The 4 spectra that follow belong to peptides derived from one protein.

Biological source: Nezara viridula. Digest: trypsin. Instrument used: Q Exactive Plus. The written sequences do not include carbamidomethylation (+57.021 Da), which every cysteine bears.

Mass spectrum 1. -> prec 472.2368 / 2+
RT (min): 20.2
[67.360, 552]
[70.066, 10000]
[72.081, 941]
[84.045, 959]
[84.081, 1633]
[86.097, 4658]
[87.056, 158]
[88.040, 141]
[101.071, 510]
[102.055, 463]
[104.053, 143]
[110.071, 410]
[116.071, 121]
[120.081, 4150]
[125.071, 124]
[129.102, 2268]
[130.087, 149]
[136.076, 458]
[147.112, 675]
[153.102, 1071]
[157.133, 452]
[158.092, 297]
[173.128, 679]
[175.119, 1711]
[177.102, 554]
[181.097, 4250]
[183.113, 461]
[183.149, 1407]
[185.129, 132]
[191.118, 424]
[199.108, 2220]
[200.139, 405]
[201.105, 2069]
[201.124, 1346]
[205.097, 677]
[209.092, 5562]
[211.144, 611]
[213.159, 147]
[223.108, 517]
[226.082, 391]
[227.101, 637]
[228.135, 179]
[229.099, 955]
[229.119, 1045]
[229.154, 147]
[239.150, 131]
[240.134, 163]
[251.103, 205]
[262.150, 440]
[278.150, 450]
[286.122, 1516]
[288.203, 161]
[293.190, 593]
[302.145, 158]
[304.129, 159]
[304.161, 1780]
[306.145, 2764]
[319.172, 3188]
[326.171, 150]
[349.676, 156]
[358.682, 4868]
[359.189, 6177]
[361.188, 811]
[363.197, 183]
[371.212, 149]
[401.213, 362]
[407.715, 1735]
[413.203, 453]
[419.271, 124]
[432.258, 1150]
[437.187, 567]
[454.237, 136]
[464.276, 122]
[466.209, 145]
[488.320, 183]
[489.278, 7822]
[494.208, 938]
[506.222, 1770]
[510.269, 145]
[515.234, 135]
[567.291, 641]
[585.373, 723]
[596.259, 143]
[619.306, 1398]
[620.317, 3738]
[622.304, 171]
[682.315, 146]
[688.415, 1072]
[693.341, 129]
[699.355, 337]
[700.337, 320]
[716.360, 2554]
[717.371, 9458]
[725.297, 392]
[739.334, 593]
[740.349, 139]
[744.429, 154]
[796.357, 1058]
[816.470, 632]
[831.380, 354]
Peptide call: EPPMGLGSR (99%)
Identified fragments: 175.119 y1 | 262.150 y2 | 319.172 y3 | 432.258 y4 | 489.278 y5 | 620.317 y6 | 717.371 y7 | 359.189 y7²⁺ | 407.715 y8²⁺ | 227.101 b2 | 158.092 y1-NH3 | 302.145 y3-NH3 | 699.355 y7-H2O | 209.092 b2-H2O | 306.145 b3-H2O | 437.187 b4-H2O | 494.208 b5-H2O | 102.055 a1 | 199.108 a2 | 201.105 internal-PM-CO | 228.135 internal-GLG | 229.099 internal-PM | 286.122 internal-PMG | 70.066 imm. P | 84.045 imm. E-H2O | 86.097 imm. L/I | 104.053 imm. M

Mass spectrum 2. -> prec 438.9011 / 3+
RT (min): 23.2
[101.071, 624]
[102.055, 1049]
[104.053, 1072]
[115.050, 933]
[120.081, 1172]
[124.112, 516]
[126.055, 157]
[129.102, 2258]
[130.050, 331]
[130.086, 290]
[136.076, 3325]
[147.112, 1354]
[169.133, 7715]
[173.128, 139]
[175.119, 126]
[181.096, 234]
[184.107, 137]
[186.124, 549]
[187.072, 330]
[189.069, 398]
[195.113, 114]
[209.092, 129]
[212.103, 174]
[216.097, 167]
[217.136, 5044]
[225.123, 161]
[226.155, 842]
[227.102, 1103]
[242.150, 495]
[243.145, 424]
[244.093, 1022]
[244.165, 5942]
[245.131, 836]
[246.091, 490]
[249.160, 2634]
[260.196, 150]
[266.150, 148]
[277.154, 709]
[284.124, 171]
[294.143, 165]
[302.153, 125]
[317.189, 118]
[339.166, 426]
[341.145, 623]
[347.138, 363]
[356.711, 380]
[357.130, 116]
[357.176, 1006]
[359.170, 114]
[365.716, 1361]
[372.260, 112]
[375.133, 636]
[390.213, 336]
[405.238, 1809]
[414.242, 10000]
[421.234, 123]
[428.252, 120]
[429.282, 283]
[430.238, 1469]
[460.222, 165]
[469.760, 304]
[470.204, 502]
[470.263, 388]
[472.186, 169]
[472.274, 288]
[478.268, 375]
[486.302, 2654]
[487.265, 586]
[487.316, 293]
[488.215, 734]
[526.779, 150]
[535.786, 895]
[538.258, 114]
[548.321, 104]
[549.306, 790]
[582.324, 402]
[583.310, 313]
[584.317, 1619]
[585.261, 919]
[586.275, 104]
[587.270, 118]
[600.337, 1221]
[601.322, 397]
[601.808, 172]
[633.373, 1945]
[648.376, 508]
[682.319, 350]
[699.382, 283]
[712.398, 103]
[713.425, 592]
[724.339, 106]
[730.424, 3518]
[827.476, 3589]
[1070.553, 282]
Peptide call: LMGGEPPFGGKPK (99%)
Identified fragments: 147.112 y1 | 244.165 y2 | 372.260 y3 | 429.282 y4 | 486.302 y5 | 633.373 y6 | 317.189 y6²⁺ | 730.424 y7 | 365.716 y7²⁺ | 827.476 y8 | 414.242 y8²⁺ | 1070.553 y11 | 535.786 y11²⁺ | 245.131 b2 | 302.153 b3 | 359.170 b4 | 488.215 b5 | 585.261 b6 | 682.319 b7 | 129.102 y1-H2O | 130.086 y1-NH3 | 226.155 y2-H2O | 469.760 y9-H2O²⁺ | 526.779 y11-H2O²⁺ | 470.204 b5-H2O | 217.136 a2 | 460.222 a5 | 115.050 internal-GG | 186.124 internal-GK | 187.072 internal-GE | 189.069 internal-MG | 195.113 internal-PP | 209.092 internal-EP-H2O | 227.102 internal-EP | 243.145 internal-GGK | 244.093 internal-GGE | 246.091 internal-MGG | 284.124 internal-GEP | 341.145 internal-GGEP | 375.133 internal-MGGE | 390.213 internal-FGGK | 487.265 internal-PFGGK | 584.317 internal-PPFGGK | 102.055 imm. E | 104.053 imm. M | 120.081 imm. F

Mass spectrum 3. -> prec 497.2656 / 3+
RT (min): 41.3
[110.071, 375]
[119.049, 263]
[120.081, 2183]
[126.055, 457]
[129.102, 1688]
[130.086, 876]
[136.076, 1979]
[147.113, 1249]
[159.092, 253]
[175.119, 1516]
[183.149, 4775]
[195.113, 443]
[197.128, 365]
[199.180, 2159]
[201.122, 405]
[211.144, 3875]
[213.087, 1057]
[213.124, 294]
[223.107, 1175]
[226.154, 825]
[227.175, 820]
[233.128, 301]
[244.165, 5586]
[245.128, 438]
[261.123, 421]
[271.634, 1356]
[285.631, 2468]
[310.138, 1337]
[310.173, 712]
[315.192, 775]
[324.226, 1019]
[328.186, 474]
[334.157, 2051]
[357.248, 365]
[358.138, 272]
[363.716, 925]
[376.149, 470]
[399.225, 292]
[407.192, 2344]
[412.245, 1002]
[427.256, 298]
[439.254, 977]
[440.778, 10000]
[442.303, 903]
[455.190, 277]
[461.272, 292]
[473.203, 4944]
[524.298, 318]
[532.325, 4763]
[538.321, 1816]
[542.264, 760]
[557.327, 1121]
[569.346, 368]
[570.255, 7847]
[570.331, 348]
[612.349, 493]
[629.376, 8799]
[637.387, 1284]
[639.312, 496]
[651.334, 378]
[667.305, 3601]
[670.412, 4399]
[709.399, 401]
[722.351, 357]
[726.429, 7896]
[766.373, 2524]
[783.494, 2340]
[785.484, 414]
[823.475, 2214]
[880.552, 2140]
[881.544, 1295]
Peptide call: DPYPPPPPPPFLR (99%)
Identified fragments: 175.119 y1 | 532.325 y4 | 629.376 y5 | 315.192 y5²⁺ | 726.429 y6 | 363.716 y6²⁺ | 823.475 y7 | 412.245 y7²⁺ | 213.087 b2 | 376.149 b3 | 473.203 b4 | 570.255 b5 | 667.305 b6 | 612.349 y5-NH3 | 709.399 y6-NH3 | 358.138 b3-H2O | 455.190 b4-H2O | 542.264 a5 | 639.312 a6 | 195.113 internal-PP | 233.128 internal-PY-CO | 245.128 internal-PF | 261.123 internal-PY | 120.081 imm. F | 136.076 imm. Y
Probable co-eluting peptide: IPILDVVPK (2+), giving 147.113 y1 | 211.144 b2 | 244.165 y2 | 324.226 b3 | 442.303 y4 | 557.327 y5 | 670.412 y6 | 783.494 y7 | 880.552 y8

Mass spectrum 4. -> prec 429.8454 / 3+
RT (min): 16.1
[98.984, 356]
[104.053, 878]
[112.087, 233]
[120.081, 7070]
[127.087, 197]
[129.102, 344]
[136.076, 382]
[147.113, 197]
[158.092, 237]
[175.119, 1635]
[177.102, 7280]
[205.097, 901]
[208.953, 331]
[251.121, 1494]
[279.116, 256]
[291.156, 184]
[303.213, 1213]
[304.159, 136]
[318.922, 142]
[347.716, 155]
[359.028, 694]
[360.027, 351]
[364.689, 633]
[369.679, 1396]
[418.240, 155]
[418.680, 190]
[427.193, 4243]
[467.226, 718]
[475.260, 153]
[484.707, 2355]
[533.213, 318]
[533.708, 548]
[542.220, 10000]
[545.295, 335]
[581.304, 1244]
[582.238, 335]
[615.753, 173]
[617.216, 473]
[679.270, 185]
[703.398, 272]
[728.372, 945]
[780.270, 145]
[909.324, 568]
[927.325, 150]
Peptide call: GFDDDRDYER (99%)
Identified fragments: 175.119 y1 | 304.159 y2 | 467.226 y3 | 369.679 y5²⁺ | 427.193 y6²⁺ | 484.707 y7²⁺ | 542.220 y8²⁺ | 615.753 y9²⁺ | 205.097 b2 | 158.092 y1-NH3 | 418.680 y6-NH3²⁺ | 533.213 y8-H2O²⁺ | 533.708 y8-NH3²⁺ | 177.102 a2 | 112.087 imm. R-NH3 | 120.081 imm. F | 136.076 imm. Y

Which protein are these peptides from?
RNA-binding protein lark (NEZAVI_LOCUS15003, A0A9P0MWU7).

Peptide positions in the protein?
DPYPPPPPPPFLR (207-219), LMGGEPPFGGKPK (222-234), GFDDDRDYER (249-258), EPPMGLGSR (296-304).

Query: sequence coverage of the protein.
Together they cover 45 out of 356 residues (13%).